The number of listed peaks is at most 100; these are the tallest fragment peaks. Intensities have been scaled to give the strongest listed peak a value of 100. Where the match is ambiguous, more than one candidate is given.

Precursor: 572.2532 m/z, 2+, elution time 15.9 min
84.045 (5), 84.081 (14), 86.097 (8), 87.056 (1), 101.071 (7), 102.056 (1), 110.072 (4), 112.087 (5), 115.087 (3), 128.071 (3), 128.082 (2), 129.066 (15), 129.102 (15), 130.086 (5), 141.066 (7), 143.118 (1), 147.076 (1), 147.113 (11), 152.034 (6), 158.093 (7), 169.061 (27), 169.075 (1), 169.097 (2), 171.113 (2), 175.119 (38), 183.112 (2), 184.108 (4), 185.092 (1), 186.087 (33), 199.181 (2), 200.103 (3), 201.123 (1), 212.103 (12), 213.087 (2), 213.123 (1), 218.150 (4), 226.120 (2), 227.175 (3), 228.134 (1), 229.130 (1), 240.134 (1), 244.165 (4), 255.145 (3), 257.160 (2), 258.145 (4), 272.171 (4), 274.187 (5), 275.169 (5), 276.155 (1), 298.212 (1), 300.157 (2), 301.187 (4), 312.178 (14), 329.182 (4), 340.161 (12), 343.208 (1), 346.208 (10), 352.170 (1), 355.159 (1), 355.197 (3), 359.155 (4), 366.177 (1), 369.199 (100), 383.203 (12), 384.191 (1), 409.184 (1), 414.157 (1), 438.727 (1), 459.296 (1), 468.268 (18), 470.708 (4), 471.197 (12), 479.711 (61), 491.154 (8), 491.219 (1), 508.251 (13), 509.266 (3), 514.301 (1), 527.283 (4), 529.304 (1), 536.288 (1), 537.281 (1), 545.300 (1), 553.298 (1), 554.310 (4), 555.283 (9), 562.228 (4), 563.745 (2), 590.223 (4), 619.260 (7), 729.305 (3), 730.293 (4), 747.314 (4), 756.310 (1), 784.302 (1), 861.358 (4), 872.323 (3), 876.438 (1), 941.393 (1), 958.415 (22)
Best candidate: GQPNQC(+47.98)VGHR
Estimated probability: 0.90
Modified residues: trioxidation on C6; Molecular formula: C43H70N18O17S; Monoisotopic mass: 1142.4887 Da; Mass error: +2.7 ppm; Bond coverage: 8 of 9; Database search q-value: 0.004; Species: Homo sapiens; Order taken from the database: G1-Q2
Peak annotations: {"imm. Q-NH3": 84.05, "imm. N": 87.06, "imm. Q": 101.07, "imm. H": 110.07, "imm. R-NH3": 112.09, "a2": 158.09, "b2-NH3": 169.06, "y1": 175.12, "internal-PN-CO": 184.11, "b2": 186.09, "internal-PN": 212.10, "internal-QP": 226.12, "a3": 255.15, "y2": 312.18, "internal-QPN": 340.16, "y3-NH3": 352.17, "y3": 369.20, "y4": 468.27, "y8-NH3++": 471.20, "y8++": 479.71, "internal-PNQC(+47.98)": 491.15, "internal-PNQC(+47.98)V": 590.22, "y5": 619.26, "y6-NH3": 730.29, "y6": 747.31, "y7": 861.36, "y8-NH3": 941.39, "y8": 958.42}

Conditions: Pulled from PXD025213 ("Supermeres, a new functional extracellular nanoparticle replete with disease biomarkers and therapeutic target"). The sample comes from Homo sapiens. The sample was digested using trypsin. The instrument in this experiment was Q Exactive Plus; ions were fragmented by HCD.